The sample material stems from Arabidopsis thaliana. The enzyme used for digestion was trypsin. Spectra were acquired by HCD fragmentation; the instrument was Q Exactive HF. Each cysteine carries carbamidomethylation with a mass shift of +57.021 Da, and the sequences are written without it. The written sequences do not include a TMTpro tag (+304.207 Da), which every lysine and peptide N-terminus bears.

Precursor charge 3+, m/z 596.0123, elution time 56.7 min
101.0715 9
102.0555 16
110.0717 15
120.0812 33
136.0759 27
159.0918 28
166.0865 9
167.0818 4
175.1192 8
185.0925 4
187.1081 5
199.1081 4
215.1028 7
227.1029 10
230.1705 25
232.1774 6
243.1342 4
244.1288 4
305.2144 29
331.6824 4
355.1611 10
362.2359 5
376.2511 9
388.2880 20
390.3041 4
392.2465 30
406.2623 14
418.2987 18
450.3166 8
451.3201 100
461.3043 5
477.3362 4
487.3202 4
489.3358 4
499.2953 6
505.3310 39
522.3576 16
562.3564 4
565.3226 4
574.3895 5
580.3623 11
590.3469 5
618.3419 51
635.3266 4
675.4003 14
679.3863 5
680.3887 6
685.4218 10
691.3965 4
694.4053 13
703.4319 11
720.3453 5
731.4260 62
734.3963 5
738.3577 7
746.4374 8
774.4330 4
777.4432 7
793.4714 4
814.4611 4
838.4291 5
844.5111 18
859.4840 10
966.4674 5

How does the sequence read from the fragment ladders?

Charge 3+ and m/z 596.0123 put the neutral mass of the precursor at 1785.015 Da.

y series, C-terminal residue first, counted from water plus a proton (19.018):
y1 451.3201: +432.3023 = K(+304.21)
y2 522.3576: +71.0375 = A
y3 685.4218: +163.0642 = Y
y4 814.4611: +129.0393 = E
Step from the last y ion to MH+: 971.56 = a stretch that the mass alone does not identify

b-ion series, N-terminus onward, starting at 1.007 (a proton):
b1 406.2623: +405.2550 = T with the terminal +304.21
b2 505.3310: +99.0687 = V
b4 731.4260: +226.0950 = a gap (could be E + P, in either order)
b5 859.4840: +128.0580 = Q

Across the two ladders, b 859.4840 to the complement of y 814.4611: 113.08 = L/I

From these steps alone: TV{226.0950}QLEYAK. Any L could be I.

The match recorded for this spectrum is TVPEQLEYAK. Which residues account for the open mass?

226.0950: PE, 226.095 by calculation
The whole peptide comes to 1785.017 Da, against 1785.015 measured.

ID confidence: 99%
Assigned peaks: 451.3201 [y1] | 522.3576 [y2] | 685.4218 [y3] | 814.4611 [y4] | 406.2623 [b1] | 505.3310 [b2] | 731.4260 [b4] | 859.4840 [b5] | 487.3202 [b2-H2O] | 477.3362 [a2] | 574.3895 [a3] | 703.4319 [a4] | 355.1611 [internal PEQ] | 101.0715 [Q immonium] | 102.0555 [E immonium] | 136.0759 [Y immonium] | 305.2144 [tag ion]